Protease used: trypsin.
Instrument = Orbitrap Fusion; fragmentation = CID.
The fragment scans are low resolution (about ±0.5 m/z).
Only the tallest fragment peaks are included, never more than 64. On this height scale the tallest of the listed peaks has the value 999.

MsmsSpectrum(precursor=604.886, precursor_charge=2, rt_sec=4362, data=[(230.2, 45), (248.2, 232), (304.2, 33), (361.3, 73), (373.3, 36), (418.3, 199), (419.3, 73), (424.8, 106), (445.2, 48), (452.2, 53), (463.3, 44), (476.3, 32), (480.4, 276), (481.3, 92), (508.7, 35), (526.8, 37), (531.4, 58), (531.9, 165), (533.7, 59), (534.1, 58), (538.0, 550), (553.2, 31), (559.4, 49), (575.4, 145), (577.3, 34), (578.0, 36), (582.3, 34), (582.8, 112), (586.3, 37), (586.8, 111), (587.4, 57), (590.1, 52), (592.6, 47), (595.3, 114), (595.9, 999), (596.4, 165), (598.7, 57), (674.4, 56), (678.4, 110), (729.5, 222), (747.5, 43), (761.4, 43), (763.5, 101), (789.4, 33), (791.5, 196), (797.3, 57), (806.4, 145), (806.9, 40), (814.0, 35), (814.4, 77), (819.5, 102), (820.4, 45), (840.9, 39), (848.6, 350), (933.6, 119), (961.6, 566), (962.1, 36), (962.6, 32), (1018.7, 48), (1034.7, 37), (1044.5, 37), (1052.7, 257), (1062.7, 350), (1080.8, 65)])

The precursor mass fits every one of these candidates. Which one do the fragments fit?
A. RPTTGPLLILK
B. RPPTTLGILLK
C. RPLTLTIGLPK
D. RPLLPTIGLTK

Choose D, RPLLPTIGLTK. Matched b and y fragment ions: 6 for A, 8 for B, 4 for C and 16 for D.

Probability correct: 0.99
Peak assignments:
  230.2 y2-H2O
  248.2 y2
  361.3 y3
  418.3 y4
  419.3 y4 isotope
  424.8 b8 2+
  463.3 b4-NH3
  480.4 b4
  481.3 b4 isotope
  526.8 y10 2+
  531.4 y5
  531.9 b10 2+
  559.4 b5-H2O
  577.3 b5
  595.9 parent-H2O 2+
  678.4 b6
  729.5 y7
  791.5 b7
  848.6 b8
  933.6 a9
  961.6 b9
  1052.7 y10
  1062.7 b10